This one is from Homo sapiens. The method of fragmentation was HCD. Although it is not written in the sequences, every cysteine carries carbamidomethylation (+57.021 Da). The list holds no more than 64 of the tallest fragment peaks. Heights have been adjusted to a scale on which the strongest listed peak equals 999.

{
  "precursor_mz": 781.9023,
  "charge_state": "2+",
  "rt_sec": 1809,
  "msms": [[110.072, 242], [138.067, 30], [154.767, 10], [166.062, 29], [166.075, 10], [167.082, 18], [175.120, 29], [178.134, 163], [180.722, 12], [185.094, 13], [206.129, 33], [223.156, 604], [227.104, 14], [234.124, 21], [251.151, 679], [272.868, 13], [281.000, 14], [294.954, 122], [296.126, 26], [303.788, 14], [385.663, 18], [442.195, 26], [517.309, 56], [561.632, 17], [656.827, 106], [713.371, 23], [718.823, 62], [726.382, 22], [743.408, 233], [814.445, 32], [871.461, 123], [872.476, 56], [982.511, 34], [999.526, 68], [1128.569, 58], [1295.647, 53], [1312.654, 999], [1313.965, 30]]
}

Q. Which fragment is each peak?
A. 110.07 is H immonium, 167.08 is internal PS-H2O, 175.12 is y1, 185.09 is internal PS, 223.16 is a2, 227.10 is internal PE, 251.15 is b2, 442.20 is internal PSEQ, 517.31 is y4, 656.83 is y12 2+, 713.37 is y13 2+, 726.38 is y6-NH3, 743.41 is y6, 814.45 is y7, 871.46 is y8, 999.53 is y9, 1128.57 is y10, 1312.65 is y12

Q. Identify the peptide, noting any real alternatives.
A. HLPSEQGAPETLQR
Confidence in the match: very high
Other candidates: none close